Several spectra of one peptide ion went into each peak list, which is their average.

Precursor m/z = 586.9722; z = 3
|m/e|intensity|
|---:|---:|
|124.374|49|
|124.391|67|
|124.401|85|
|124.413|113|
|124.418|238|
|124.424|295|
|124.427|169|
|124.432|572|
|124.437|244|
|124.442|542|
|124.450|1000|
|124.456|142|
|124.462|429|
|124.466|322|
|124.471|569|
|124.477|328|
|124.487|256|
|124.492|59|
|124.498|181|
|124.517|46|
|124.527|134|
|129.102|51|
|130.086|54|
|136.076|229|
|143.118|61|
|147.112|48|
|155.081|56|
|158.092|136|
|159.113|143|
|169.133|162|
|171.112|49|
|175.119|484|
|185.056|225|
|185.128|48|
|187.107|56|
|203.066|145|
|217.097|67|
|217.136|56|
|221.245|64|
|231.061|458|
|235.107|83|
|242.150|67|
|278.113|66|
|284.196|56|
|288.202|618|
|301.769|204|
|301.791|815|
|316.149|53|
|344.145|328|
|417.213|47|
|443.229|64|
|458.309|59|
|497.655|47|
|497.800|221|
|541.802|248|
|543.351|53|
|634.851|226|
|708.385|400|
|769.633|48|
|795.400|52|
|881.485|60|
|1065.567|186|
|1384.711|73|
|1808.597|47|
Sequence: DDIFSVPSPDRLELR
Confidence: high, 90%
Lower-ranked matches: none found
PTMs: none
Calculated mass: 1757.8948 Da
Share of listed intensity explained: 27%
Cleavages seen: 6 of 14
Source protein: Iron(III) enterobactin esterase (fes, P13039)
Protein positions: 99-113
Protein's organism: Escherichia coli
Order taken from the database: S5-V6, P7-E13
Fragment ions:
y_1-NH3	158.092
y_1	175.119
a_2	203.066
b_2	231.061
y_2	288.202
a_3	316.149
b_3	344.145
y_9++	541.802
y_11++	634.851
y_12++	708.385
y_7-NH3	881.485
y_9-NH3	1065.567

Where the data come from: Sample origin: Escherichia coli. Dissociation method: HCD.